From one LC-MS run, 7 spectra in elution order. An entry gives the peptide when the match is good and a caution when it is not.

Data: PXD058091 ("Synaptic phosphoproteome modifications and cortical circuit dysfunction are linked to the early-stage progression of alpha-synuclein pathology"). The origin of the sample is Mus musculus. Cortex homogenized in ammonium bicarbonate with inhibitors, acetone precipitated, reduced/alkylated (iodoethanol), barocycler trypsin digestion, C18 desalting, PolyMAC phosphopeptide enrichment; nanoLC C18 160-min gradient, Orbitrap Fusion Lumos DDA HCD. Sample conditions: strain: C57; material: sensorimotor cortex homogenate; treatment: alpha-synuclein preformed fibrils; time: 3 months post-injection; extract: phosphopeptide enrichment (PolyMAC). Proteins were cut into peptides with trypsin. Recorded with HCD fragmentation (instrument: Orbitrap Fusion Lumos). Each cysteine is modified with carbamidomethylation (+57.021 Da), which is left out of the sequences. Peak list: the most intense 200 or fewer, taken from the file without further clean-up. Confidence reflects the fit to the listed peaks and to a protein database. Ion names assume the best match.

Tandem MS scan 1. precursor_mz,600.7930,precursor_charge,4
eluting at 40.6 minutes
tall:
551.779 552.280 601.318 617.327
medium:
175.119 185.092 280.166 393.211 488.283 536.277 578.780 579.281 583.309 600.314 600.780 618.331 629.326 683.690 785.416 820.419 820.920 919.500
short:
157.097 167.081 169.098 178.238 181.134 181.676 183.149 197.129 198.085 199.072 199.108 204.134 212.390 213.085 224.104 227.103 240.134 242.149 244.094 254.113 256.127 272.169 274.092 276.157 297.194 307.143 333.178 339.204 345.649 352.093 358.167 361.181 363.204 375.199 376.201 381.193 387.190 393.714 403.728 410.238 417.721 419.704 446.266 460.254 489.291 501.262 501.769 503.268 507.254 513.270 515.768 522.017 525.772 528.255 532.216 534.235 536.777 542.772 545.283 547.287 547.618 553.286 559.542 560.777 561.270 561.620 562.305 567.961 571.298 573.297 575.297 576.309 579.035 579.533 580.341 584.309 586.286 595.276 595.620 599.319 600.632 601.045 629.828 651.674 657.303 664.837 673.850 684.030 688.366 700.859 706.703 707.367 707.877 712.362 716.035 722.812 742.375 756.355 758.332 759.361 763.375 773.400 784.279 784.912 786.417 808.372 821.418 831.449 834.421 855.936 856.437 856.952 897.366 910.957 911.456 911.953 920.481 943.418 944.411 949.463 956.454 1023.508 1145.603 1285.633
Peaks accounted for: 157.097 a2, 167.081 b2-H2O, 175.119 y1, 185.092 b2, 254.113 b3-H3PO4, 339.204 int(PLQ), 352.093 b3, 358.167 y3-NH3, 375.199 y3, 376.201 y3 iso1, 387.190 int(EKE), 393.211 y7²⁺, 393.714 y7²⁺ iso1, 410.238 int(PLQA), 488.283 y4, 489.291 y4 iso1, 547.287 y14³⁺, 547.618 y14³⁺ iso1, 579.035 y20⁴⁺, 595.276 b16³⁺, 617.327 y5, 618.331 y5 iso1, 683.690 y18³⁺, 684.030 y18³⁺ iso1, 688.366 y6, 707.367 y12²⁺, 763.375 y13-NH3²⁺, 785.416 y7, 786.417 y7 iso1, 808.372 b14²⁺, 820.419 y14²⁺, 820.920 y14²⁺ iso1, 821.418 y14²⁺ iso2, 855.936 y15²⁺, 856.437 y15²⁺ iso1, 910.957 y16-H2O²⁺, 911.456 y16-NH3²⁺, 911.953 y16-NH3²⁺ iso1, 1285.633 y11
Possible identities: {"SPS(+79.97)PLQAPEKEKENPAELAER": "80%", "S(+79.97)PSPLQAPEKEKENPAELAER": "20%"}
The doubt is over which residue is modified.
Precursor neutral mass: 2399.143 Da

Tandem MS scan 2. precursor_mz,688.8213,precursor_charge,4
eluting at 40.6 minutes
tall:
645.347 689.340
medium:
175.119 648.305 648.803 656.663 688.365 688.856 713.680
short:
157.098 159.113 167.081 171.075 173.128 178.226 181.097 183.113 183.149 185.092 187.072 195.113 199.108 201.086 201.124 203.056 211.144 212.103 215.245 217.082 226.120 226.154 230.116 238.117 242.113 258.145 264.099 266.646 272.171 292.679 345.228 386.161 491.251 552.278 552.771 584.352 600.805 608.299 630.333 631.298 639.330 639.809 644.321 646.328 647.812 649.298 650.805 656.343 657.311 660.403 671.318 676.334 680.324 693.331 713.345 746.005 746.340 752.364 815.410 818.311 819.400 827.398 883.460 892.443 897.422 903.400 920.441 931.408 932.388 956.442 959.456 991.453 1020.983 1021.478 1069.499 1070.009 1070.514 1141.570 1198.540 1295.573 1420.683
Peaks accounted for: 173.128 a2, 175.119 y1, 183.113 b2-H2O, 201.124 b2, 212.103 int(PGG), 345.228 y3, 648.305 y12²⁺, 648.803 y12²⁺ iso1, 713.345 y6, 818.311 b7, 827.398 y7, 903.400 a8, 931.408 b8, 956.442 y8, 959.456 y18-NH3²⁺, 1198.540 y11, 1295.573 y12
Possible identities: {"ISHTS(+79.97)PDIPLSTQPGGQENCAHAVR": "75%", "ISHT(+79.97)SPDIPLSTQPGGQENCAHAVR": "5%", "IS(+79.97)HTSPDIPLSTQPGGQENCAHAVR": "5%"}
The doubt is over which residue is modified.
Precursor neutral mass: 2751.256 Da

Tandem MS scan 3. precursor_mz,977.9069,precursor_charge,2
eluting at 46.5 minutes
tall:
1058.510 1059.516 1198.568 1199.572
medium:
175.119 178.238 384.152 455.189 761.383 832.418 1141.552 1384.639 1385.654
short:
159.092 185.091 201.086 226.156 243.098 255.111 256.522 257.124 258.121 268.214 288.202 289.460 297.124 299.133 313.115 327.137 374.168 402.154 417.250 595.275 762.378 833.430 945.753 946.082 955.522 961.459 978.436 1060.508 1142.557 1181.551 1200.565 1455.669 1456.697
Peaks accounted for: 159.092 imm(W), 175.119 y1, 201.086 int(EA), 257.124 int(GGAA), 258.121 int(AW), 288.202 y2, 313.115 b4-H2O, 384.152 b5-H2O, 417.250 y3, 455.189 b6-H2O, 761.383 y6, 832.418 y7, 961.459 y8, 1058.510 y9, 1059.516 y9 iso1, 1141.552 y10-H3PO4, 1142.557 y10-H3PO4 iso1, 1198.568 y11-H3PO4, 1199.572 y11-H3PO4 iso1, 1384.639 y12-H3PO4, 1385.654 y12-H3PO4 iso1, 1455.669 y13-H3PO4
Possible identities: {"SEGGAAWGT(+79.97)PEASQEELR": "90%"}
Precursor error: -5.8 ppm
Share of listed intensity explained: 71%
Cleavages seen: 7 of 17
Precursor neutral mass: 1953.799 Da
Residues the ladder does not order: S1-T9, S13-E15

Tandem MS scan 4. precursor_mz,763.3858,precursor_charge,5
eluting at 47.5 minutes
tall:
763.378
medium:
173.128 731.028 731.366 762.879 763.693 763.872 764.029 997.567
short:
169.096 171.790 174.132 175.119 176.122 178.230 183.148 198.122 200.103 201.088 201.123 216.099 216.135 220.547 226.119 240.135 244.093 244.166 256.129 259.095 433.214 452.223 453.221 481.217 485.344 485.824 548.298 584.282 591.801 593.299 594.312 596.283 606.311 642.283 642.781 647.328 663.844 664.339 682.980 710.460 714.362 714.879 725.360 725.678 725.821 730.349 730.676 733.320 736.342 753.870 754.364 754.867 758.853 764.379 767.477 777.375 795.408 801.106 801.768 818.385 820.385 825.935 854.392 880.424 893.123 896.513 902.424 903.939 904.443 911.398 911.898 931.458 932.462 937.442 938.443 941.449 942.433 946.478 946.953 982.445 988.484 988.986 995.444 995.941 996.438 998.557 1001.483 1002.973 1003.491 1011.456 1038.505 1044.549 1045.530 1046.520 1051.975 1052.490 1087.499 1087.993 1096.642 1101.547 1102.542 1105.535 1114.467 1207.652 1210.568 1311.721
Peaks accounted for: 173.128 a2, 174.132 a2 iso1, 200.103 int(GAA), 201.123 b2, 226.119 int(PGA), 240.135 int(APA), 244.093 int(DGA), 256.129 int(SAP), 485.344 y4, 710.460 y7, 763.378 parent⁵⁺, 767.477 y8, 801.106 y24³⁺, 896.513 y9, 997.567 y10, 1011.456 b20²⁺, 1046.520 b22-H3PO4²⁺, 1096.642 y11, 1207.652 y12-NH3, 1311.721 y13
Possible identities: {"SLDGAAAAESTDRS(+79.97)PRPTSAPAIAQSQVTEGPGAPIKK": "45%", "SLDGAAAAES(+79.97)TDRSPRPTSAPAIAQSQVTEGPGAPIKK": "15%", "SLDGAAAAESTDRSPRPTS(+79.97)APAIAQSQVTEGPGAPIKK": "15%", "SLDGAAAAESTDRSPRPT(+79.97)SAPAIAQSQVTEGPGAPIKK": "5%"}
The doubt is over which residue is modified.
Precursor neutral mass: 3811.893 Da

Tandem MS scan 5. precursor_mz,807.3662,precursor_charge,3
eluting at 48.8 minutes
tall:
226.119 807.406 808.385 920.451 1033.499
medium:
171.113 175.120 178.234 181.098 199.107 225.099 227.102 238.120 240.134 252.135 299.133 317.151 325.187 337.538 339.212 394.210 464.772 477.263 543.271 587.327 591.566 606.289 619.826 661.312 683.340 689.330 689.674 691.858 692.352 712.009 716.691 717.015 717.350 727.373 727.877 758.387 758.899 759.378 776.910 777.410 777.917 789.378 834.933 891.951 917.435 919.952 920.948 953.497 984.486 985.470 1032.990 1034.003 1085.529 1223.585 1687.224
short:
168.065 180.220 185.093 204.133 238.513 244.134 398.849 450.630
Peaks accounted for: 175.120 y1, 477.263 y8²⁺, 619.826 y11²⁺, 683.340 y13-NH3²⁺, 691.858 y13²⁺, 727.373 y14²⁺, 727.877 y14²⁺ iso1, 776.910 y15²⁺, 777.410 y15²⁺ iso1, 777.917 y15²⁺ iso2, 919.952 y18²⁺, 920.451 y18²⁺ iso1, 920.948 y18²⁺ iso2, 984.486 y19²⁺, 1032.990 y20²⁺
Possible identities: {"SST(+79.97)PEGNDVAGSLGDEGLERPPR": "35%", "S(+79.97)STPEGNDVAGSLGDEGLERPPR": "30%", "SS(+79.97)TPEGNDVAGSLGDEGLERPPR": "25%"}
The doubt is over which residue is modified.
Precursor neutral mass: 2419.077 Da

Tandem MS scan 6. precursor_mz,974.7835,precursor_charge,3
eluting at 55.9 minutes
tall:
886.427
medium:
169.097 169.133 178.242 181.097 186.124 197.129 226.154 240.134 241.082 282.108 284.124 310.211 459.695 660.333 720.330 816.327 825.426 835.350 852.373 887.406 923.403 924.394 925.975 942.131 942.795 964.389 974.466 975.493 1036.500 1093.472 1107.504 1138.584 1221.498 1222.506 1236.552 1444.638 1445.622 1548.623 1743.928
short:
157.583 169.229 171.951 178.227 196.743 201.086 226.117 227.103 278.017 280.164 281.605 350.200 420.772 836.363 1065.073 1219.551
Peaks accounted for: 226.117 int(GPA), 284.124 int(PEG), 660.333 y7, 825.426 b8-H3PO4, 835.350 b7-NH3, 852.373 b7, 886.427 y9, 923.403 b8, 942.131 parent-H3PO4³⁺, 1036.500 b9, 1107.504 b10, 1138.584 b11-H3PO4, 1219.551 b11-NH3, 1236.552 b11, 1444.638 y14
Possible identities: {"TRAS(+79.97)NELALAELEEDEGKPEGPANSSK": "70%", "T(+79.97)RASNELALAELEEDEGKPEGPANSSK": "20%"}
The doubt is over which residue is modified.
Precursor neutral mass: 2921.329 Da

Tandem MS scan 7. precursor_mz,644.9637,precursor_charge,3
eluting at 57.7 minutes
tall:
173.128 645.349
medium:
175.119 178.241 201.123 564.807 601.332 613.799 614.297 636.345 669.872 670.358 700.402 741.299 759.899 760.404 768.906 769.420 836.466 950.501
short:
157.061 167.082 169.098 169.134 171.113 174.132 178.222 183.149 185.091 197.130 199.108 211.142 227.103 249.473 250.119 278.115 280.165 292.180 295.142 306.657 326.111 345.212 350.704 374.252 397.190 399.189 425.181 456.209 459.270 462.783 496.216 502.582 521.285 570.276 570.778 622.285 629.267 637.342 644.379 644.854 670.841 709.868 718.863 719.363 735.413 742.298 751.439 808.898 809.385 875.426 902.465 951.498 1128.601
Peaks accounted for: 173.128 a2, 174.132 a2 iso1, 175.119 y1, 201.123 b2, 399.189 b4-H3PO4, 521.285 y10-H3PO4²⁺, 564.807 y11-H3PO4²⁺, 570.276 y10²⁺, 570.778 y10²⁺ iso1, 601.332 y5, 613.799 y11²⁺, 614.297 y11²⁺ iso1, 669.872 y13-H3PO4²⁺, 670.358 y6-H3PO4, 718.863 y13²⁺, 719.363 y13²⁺ iso1, 769.420 y7-H3PO4, 1128.601 y11-H3PO4
Possible identities: {"SLES(+79.97)PLSSGKVS(+79.97)PESIR": "98%"}
Precursor error: +2.6 ppm
Share of listed intensity explained: 35%
Cleavages seen: 6 of 16
Precursor neutral mass: 1931.869 Da
Residues the ladder does not order: S1-L2, E3-S4, P5-L6, S8-S12, P13-I16